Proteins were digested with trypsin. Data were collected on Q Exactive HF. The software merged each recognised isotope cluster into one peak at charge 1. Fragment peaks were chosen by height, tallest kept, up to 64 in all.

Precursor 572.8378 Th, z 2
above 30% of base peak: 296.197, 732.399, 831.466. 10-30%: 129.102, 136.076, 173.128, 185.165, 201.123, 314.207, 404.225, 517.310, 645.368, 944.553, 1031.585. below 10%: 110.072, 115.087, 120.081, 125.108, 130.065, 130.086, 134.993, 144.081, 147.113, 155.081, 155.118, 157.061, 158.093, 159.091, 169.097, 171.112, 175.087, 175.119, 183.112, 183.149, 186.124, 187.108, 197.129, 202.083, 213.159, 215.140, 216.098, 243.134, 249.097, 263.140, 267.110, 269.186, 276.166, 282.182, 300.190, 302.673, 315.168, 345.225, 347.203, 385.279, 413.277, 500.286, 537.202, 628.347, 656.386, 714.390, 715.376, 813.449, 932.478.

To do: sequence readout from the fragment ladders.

Converting the precursor at m/z 572.8378 (2+) to neutral mass gives 1143.661 Da.

y series | from C-terminus | start H2O + H+ (19.018):
y1 175.119: +156.101 = R
y2 276.166: +101.047 = T
y3 347.203: +71.037 = A
y4 404.225: +57.022 = G
y5 517.310: +113.085 = L/I
y6 645.368: +128.058 = Q
y7 732.399: +87.031 = S
y8 831.466: +99.067 = V
y9 944.553: +113.087 = L/I
y10 1031.585: +87.032 = S
Last y -> MH+ (whole peptide): 113.08 = L/I

The b ions, taken from the N-terminus, build up from a proton (1.007):
b2 201.123: +200.116 = a gap, perhaps L/I + S, or T + V
b3 314.207: +113.084 = L/I
b4 413.277: +99.070 = V

Result: LSLVSQIGATR, 1143.661 Da (calculated). These steps cannot tell L from I.

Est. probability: 99%
Peak assignments: y1-NH3 158.093, VS-H2O internal 169.097, IG internal 171.112, a2 173.128, y1 175.119, b2-H2O 183.112, LV-CO internal 185.165, VS internal 187.108, b2 201.123, LV internal 213.159, SQ internal 216.098, y2 276.166, SLV-H2O internal 282.182, b3-H2O 296.197, SLV internal 300.190, b3 314.207, VSQ internal 315.168, y3 347.203, a4 385.279, y4 404.225, b4 413.277, y5-NH3 500.286, y5 517.310, y6-NH3 628.347, y6 645.368, y7-H2O 714.390, y7-NH3 715.376, y7 732.399, y8 831.466, y9 944.553, y10 1031.585